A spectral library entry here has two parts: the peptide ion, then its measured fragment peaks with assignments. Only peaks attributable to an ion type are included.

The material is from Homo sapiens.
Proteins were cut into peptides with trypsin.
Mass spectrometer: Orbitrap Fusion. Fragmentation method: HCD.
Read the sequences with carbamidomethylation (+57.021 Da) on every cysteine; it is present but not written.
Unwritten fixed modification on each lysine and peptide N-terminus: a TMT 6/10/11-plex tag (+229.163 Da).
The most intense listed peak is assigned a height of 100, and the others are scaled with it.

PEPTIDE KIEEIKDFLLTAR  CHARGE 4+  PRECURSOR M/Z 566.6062
120.081	91	Imm-F
175.119	43	y1
230.169	30	tag ion
515.326	99	b7³⁺
562.100	18	prec-H2O⁴⁺
562.352	22	prec-NH3⁴⁺
564.349	52	b8³⁺
602.045	51	b9³⁺
639.740	35	b10³⁺
653.407	29	y9²⁺
673.421	22	b11³⁺
702.429	100	y6-H2O
720.440	42	y6
838.992	17	y12²⁺
Probability: 0.99

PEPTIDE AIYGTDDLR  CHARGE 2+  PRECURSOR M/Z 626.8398
158.092	3	y1-NH3
175.119	16	y1
230.170	21	tag ion
271.176	5	y2-NH3
273.212	5	a1
288.203	100	y2
301.207	16	b1
386.296	5	a2
403.230	12	y3
414.291	17	b2
577.355	10	b3
617.837	4	prec-H2O²⁺
634.375	6	b4
676.325	4	y6
735.424	4	b5
839.391	9	y7
850.452	14	b6
952.475	7	y8
965.478	70	b7
1078.560	3	b8
Probability: 0.99